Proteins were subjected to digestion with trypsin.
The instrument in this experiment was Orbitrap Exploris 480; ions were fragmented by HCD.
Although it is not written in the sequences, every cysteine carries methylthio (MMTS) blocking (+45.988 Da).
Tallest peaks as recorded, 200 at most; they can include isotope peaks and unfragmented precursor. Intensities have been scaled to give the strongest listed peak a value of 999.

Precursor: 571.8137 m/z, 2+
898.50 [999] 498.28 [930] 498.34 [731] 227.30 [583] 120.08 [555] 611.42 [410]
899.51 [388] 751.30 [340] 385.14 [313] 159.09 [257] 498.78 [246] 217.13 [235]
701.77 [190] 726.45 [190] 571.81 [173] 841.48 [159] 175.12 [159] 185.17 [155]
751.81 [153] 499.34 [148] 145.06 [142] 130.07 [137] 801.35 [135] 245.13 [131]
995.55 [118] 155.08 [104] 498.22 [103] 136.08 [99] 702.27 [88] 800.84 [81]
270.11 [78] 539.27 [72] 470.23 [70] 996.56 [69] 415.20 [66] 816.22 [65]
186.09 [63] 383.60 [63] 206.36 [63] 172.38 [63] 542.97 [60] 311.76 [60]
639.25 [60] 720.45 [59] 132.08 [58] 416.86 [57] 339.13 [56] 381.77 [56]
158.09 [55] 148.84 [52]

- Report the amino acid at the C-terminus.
  It is arginine (R).

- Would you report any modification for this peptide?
  No, none.

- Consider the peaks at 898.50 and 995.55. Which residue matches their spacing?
  The interval measures 97.05 and matches proline (P), residue mass 97.05.

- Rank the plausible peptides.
  FPGDDIPIIR 99%

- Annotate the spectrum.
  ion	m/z
F immonium	120.08
internal PG	155.08
y1-NH3	158.09
y1	175.12
a2	217.13
b2	245.13
internal PGD	270.11
internal PGDD	385.14
internal PGDDI	498.22
y9++	498.28
y4	498.34
y9++ isotope	498.78
y4 isotope	499.34
prec++	571.81
y5	611.42
y6	726.45
y7	841.48
y8	898.50
y8 isotope	899.51
y9	995.55
y9 isotope	996.56

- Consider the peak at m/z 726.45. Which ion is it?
  m/z 726.45 is identified as y6, representing the last 6 residues (DIPIIR), charge 1+.

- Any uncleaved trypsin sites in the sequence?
  None.

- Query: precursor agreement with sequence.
  Error -0.3 ppm vs. calculated m/z 571.8139.

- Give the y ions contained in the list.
  y1, y4, y5, y6, y7, y8 and y9.